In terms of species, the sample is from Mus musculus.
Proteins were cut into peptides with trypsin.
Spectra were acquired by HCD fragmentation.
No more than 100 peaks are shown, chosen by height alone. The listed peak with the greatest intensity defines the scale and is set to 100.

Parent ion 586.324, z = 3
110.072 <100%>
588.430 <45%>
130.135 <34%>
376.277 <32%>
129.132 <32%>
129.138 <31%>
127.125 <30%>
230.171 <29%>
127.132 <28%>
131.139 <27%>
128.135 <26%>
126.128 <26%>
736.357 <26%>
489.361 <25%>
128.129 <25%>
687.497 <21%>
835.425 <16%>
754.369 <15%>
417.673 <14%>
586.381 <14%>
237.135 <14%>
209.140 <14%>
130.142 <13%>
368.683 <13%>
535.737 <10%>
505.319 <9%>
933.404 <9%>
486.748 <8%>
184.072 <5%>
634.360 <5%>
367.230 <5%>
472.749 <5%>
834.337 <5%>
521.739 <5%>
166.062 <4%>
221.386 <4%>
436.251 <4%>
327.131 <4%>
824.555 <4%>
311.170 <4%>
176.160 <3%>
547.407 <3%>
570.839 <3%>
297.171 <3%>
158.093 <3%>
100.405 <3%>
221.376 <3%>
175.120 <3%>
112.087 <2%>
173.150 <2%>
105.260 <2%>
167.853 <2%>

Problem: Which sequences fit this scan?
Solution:
1) [TMT6plex]-HS[Phospho]GQDVHVVLK[TMT6plex], very high, 99%

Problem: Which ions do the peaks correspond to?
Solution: H immonium = 110.072, reporter = 126.128, reporter = 127.125, reporter = 127.132, reporter = 128.129, reporter = 128.135, reporter = 129.132, reporter = 129.138, reporter = 130.135, reporter = 130.142, reporter = 131.139, int(VH-CO) = 209.140, cleaved tag = 230.171, int(VH) = 237.135, b4-H3PO4^2 = 311.170, b1 = 367.230, b5-H3PO4^2 = 368.683, y1 = 376.277, b5^2 = 417.673, b2-H3PO4 = 436.251, b7-H3PO4^2 = 486.748, y2 = 489.361, b7^2 = 535.737, y3 = 588.430, y4 = 687.497, b5-H3PO4 = 736.357, y5 = 824.555, b5 = 834.337, b6-H3PO4 = 835.425, b6 = 933.404

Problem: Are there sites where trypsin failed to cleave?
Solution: Count: 0.

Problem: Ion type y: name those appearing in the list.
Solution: y1, y2, y3, y4 and y5.

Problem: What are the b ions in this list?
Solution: b1, b5, b6 and b7.